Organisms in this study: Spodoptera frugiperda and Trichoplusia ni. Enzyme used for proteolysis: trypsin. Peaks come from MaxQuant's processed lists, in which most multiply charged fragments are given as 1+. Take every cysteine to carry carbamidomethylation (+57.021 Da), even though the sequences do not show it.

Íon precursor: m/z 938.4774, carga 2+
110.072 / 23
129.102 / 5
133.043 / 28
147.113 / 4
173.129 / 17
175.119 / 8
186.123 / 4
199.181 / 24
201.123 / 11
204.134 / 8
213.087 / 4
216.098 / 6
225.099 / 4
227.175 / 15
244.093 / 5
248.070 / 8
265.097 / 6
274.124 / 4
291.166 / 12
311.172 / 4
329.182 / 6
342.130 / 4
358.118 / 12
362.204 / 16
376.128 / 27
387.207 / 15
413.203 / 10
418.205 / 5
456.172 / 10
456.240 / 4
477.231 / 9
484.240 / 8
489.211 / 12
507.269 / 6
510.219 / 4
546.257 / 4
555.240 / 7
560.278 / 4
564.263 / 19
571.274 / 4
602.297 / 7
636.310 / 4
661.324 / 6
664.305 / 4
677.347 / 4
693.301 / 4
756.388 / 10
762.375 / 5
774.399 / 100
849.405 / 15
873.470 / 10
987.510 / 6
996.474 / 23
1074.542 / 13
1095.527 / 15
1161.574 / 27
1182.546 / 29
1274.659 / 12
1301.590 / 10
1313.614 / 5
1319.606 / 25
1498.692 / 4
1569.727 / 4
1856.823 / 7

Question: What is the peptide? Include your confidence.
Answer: LICSQLSSNVPLSDASGK
How sure: near certain, 99%

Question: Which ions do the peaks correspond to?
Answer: y1 147.113, y2 204.134, y3 291.166, y4 362.204, y5 477.231, y6 564.263, y7 677.347, y8 774.399, y9 873.470, y10 987.510, y11 1074.542, y12 1161.574, y13 1274.659, b2 227.175, b3 387.207, b5 602.297, y1-H2O 129.102, y2-H2O 186.123, y6-H2O 546.257, y8-H2O 756.388, a2 199.181, int LS-CO 173.129, int LS 201.123, int SQ 216.098, int CS 248.070, int IC 274.124, int NVP 311.172, int SQL 329.182, int CSQ-H2O 358.118, int CSQ 376.128, int PLSD 413.203, int PLSDA 484.240, int ICSQ 489.211, int PLSDAS 571.274, immonium C(cam) 133.043

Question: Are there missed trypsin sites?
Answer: None were missed.